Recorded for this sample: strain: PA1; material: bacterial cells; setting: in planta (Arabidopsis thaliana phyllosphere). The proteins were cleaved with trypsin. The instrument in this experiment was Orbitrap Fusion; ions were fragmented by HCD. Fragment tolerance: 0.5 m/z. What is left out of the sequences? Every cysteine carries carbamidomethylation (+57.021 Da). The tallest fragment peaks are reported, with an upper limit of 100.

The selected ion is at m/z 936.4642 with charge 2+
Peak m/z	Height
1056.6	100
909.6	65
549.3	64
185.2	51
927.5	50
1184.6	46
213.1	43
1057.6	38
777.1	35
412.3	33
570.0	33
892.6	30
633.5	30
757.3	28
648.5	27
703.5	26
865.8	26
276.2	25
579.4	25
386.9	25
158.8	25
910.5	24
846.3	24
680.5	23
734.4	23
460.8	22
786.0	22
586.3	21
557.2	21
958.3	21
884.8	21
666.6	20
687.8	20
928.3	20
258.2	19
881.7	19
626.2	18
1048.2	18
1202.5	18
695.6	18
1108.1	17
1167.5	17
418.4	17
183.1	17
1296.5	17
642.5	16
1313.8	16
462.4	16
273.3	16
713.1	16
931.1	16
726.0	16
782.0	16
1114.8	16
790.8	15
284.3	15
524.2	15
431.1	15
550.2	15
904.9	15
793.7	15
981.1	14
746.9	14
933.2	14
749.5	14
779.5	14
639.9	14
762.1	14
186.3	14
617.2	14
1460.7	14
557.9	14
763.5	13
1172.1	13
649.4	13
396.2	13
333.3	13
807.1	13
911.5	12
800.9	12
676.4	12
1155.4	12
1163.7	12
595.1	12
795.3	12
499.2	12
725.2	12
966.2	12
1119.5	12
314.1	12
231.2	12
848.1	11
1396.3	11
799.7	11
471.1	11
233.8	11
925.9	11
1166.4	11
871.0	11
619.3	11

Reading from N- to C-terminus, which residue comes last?
The residue is lysine (K).

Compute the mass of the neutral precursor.
(m/z − 1.00728) × 2 = 1870.914 Da.

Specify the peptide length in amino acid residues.
The peptide has 16 residues.

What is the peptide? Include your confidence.
VLAQFEQFCTVSESVK (confident, 99%)

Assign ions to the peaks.
333.3: y3
462.4: y4
549.3: y5
648.5: y6
749.5: y7
909.6: y8
1056.6: y9
1184.6: y10
1313.8: y11
1460.7: y12
213.1: b2
284.3: b3
412.3: b4
185.2: a2
927.5: parent-18^2
550.2: y5 M+1
649.4: y6 M+1
910.5: y8 M+1
1057.6: y9 M+1

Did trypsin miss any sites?
No missed sites.

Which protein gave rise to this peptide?
OsmC family protein (KEC54_06835, A0A1P8QJ76), residues 114 to 129 (not unique: other genes encoding it, 1).